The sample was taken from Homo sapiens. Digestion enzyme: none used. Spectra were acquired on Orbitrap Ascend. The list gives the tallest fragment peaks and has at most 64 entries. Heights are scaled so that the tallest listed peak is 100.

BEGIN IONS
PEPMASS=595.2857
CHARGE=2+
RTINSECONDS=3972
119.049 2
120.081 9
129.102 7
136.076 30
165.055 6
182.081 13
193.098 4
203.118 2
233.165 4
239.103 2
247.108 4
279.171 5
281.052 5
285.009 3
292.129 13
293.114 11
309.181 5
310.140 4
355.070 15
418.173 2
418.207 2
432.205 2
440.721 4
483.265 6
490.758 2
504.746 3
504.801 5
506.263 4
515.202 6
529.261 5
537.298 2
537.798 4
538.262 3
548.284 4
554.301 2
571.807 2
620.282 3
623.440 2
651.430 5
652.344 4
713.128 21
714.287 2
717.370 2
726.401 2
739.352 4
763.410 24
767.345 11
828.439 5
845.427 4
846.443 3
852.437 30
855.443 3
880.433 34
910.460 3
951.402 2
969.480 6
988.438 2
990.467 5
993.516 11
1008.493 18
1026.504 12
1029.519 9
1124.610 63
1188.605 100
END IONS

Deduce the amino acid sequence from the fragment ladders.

Precursor m/z 595.2857 at 2+ works out to 1188.557 Da neutral mass.

y ions read from the C-terminal end; the starting point is water plus a proton (19.018):
y1 182.081: +163.063 = Y
y2 310.140: +128.059 = Q
y? 726.401: +416.261 = unidentified residues
y? 855.443: +129.042 = E
y? 969.480: +114.037 = N
y? 1026.504: +57.024 = G
From the final y ion to the whole peptide (MH+): 163.06 = Y

b series from the N-terminal end, starting value H+ (1.007):
b? 620.282: +619.275 = unidentified residues
b? 767.345: +147.063 = F
b? 880.433: +113.088 = L/I
b? 1008.493: +128.060 = Q
The whole peptide (MH+ - H2O) lies 163.06 above the last b ion, matching Y

Joining the ladders at b 620.282 and y 726.401: 156.11 = R

For the matched peptide, YGNERFIQY, the calculated mass is 1188.556 Da. The steps do not tell L from I, so the letters chosen there are not shown by the ladders.

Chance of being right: 0.99
What each peak is: immonium F at 120.08, immonium Y at 136.08, y1 at 182.08, a2 at 193.10, y2-18 at 292.13, y2-17 at 293.11, y2 at 310.14, b7-17^2 at 432.21, b7^2 at 440.72, b8^2 at 504.75, b5 at 620.28, y5 at 726.40, a6 at 739.35, b6 at 767.35, a7 at 852.44, y6 at 855.44, b7 at 880.43, y7 at 969.48, b8 at 1008.49, y8 at 1026.50